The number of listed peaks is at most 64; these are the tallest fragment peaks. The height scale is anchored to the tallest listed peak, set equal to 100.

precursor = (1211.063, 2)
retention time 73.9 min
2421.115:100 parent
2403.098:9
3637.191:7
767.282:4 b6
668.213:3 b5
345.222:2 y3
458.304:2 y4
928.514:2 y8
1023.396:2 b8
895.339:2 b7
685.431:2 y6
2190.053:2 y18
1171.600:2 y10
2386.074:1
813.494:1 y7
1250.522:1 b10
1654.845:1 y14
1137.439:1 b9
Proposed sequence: AC[+57.0215]C[+57.0215]EFVQQNLDQDQNLILGR
Estimated probability: 0.99
Modifications: carbamidomethylation on C2 and carbamidomethylation on C3
Theoretical neutral mass: 2420.1213 Da
Backbone bonds with an ion: 12 of 19
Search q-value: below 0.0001
Protein: Complement component 5 (c5, A0A8C9XJE4)
Measured neutral mass: 2420.111 Da

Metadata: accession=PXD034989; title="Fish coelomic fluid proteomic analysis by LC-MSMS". Peptides were generated by digestion with trypsin. The measurements were made on timsTOF Pro.